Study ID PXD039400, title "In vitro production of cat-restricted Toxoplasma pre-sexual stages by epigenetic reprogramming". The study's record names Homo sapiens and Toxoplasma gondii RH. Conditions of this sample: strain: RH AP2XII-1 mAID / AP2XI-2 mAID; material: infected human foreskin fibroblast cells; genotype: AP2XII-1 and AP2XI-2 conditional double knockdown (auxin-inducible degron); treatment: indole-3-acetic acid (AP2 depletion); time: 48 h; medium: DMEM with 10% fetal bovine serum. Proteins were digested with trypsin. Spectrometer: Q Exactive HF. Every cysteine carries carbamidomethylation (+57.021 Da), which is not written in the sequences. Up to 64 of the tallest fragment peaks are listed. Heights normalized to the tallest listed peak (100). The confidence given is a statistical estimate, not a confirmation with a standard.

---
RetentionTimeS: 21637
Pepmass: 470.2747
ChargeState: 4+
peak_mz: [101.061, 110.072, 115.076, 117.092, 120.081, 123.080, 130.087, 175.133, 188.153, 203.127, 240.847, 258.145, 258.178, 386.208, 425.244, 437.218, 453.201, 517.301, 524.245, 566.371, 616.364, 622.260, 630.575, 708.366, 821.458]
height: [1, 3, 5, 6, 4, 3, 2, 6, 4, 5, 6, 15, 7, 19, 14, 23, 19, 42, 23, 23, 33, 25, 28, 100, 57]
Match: SLHDALAILSQLVLEQK
Certainty: strong
PTMs: none; Elemental formula: C84H144N22O26; Calculated mass: 1877.0622 Da; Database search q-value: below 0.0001; Protein's organism: Toxoplasma gondii; Residues whose order the peaks leave open: S1-D4, L6-A7, L9-L12, L14-K17
Peaks accounted for: 708.366: b7, 821.458: b8, 517.301: y4, 616.364: y5, 524.245: b5, 453.201: b4, 386.208: y3-H2O, 258.145: y2-NH3, 110.072: imm(H), 130.087: y1-NH3